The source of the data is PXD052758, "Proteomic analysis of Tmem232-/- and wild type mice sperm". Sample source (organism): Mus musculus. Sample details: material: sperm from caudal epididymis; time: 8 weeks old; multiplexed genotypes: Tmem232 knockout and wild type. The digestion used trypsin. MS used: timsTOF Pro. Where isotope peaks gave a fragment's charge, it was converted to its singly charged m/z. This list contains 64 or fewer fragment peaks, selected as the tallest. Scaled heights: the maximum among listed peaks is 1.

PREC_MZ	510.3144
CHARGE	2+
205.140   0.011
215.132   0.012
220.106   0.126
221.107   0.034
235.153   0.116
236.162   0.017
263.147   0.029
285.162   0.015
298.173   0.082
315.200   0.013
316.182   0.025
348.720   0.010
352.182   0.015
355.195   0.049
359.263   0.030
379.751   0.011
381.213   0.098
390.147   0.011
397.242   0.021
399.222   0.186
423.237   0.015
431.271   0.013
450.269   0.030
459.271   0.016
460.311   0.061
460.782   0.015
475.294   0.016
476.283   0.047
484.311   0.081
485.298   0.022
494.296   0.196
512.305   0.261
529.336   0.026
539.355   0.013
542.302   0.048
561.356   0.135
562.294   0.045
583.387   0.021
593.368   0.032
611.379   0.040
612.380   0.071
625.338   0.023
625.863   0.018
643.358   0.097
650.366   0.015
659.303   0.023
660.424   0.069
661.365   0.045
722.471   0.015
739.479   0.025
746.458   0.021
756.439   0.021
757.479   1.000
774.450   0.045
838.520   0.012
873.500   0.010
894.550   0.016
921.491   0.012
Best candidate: (+26.02)-VHPVTTLVK
ID confidence: strong, 85%
Runners-up: -
Modified residues: an acetaldehyde adduct on the N-terminus
Share of listed intensity explained: 65%
Backbone bonds with an ion: 7 of 8
Protein: L-lactate dehydrogenase C chain (Ldhc, P00342)
Position in protein: 270-278
Organism: Mus musculus
Neutral mass: 1018.614 Da
Fragment matches:
- y3, 359.263
- y4, 460.311
- y5, 561.356
- y6, 660.424
- y7, 757.479
- y8, 894.550
- b2, 263.147
- b4, 459.271
- b6, 661.365
- b7, 774.450
- y7-H2O, 739.479
- b5-H2O, 542.302
- b6-H2O, 643.358
- b7-H2O, 756.439
- a2, 235.153
- a4, 431.271
- a7, 746.458
- internal PVT, 298.173
- internal PVTT, 399.222
- internal PVTTL, 512.305